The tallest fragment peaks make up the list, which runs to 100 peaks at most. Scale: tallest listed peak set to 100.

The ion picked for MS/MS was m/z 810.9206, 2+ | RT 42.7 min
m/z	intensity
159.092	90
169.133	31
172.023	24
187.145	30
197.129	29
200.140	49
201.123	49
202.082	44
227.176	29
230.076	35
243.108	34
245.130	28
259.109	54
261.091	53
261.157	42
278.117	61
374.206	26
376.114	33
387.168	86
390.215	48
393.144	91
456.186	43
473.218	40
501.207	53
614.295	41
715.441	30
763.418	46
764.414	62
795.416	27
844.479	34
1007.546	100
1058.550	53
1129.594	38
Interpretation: (-17.03)-QFQNIYEINDIIK
P(correct): 0.99
Molecular formula: C75H113N17O23
Mass error: +4.4 ppm
Intensity explained: 29%
Bond coverage: 6 of 12
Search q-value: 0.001
Measured neutral mass: 1619.827 Da
Peak annotations:
259.109	b2
387.168	b3
473.218	a4
501.207	b4
614.295	b5
715.441	y6
844.479	y7
1007.546	y8

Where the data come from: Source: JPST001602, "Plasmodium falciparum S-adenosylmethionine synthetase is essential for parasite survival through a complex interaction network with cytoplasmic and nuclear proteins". Sample details: organism: Plasmodium falciparum; strain: NF54; extract: streptavidin pull-down of biotinylated proteins; method: nanoLC-MS/MS Orbitrap Exploris 480 DDA positive mode. The proteins underwent trypsin digestion. Fragment ions were generated by HCD.